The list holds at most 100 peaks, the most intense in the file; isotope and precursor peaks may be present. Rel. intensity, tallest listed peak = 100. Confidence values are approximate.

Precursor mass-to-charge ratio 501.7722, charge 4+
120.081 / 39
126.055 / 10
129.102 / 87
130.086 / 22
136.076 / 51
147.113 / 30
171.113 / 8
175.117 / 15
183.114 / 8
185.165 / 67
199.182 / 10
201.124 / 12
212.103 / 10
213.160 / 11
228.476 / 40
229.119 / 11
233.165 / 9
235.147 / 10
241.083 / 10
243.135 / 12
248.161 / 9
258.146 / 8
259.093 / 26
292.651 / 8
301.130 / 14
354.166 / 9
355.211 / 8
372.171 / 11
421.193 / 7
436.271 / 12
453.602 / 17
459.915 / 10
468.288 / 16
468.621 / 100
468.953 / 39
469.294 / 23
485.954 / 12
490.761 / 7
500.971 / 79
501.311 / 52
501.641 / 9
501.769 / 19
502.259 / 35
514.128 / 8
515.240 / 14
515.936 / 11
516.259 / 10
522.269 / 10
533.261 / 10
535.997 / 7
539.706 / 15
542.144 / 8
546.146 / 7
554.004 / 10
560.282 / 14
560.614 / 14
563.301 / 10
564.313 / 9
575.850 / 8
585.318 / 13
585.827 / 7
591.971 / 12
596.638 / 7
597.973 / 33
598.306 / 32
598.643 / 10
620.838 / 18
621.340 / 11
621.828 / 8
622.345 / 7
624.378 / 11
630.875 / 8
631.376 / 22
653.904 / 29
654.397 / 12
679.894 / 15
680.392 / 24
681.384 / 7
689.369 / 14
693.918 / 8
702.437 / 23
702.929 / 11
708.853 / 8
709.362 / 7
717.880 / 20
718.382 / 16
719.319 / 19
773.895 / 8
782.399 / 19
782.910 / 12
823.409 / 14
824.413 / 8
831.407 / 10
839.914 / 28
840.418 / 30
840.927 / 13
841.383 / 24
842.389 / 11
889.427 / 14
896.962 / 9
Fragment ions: y1 +K at 147.113 | y2 +T at 248.161 | y6 at 689.369 | y10 2+ at 585.318 | y11 2+ +A at 620.838 | y12 3+ +H at 459.915 | y13 2+ +G at 717.880 | y14 2+ +E at 782.399 | y15 2+ +D at 839.914 | y15 3+ at 560.282 | y16 3+ +L at 597.973 | b2 +VI at 213.160 | y1-H2O at 129.102 | y1-NH3 at 130.086 | y14-NH3 2+ at 773.895 | y15-NH3 2+ at 831.407 | a2 at 185.165 | precursor 4+ at 501.769 | y15 3+ isotope at 560.614 | y16 3+ isotope at 598.306 | y16 3+ 2nd isotope at 598.643 | y11 2+ isotope at 621.340 | y13 2+ isotope at 718.382 | y15 2+ isotope at 840.418 | y15 2+ 2nd isotope at 840.927
Proposed sequence: VILDEGHAIRNPNAQQTK
Match confidence: 0.99
Formula: C85H142N28O28; Error: +2.4 ppm; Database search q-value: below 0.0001; Organism: Homo sapiens; Order not fixed by the main ion series: V1-I2, I9-P12, N13-Q16

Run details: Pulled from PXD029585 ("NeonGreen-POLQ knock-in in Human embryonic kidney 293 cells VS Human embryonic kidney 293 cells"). Biological source: Homo sapiens. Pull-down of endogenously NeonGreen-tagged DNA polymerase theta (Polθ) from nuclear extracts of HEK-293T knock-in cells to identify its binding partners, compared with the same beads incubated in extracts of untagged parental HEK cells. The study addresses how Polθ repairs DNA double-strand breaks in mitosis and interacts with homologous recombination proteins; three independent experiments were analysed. Sample conditions: strain: HEK-293T; material: nuclear extract; extract: mNeonGreen-Trap immunoprecipitation. Proteins were digested with trypsin. Mass spectrometer: Orbitrap Exploris 480. Fragmentation method: HCD.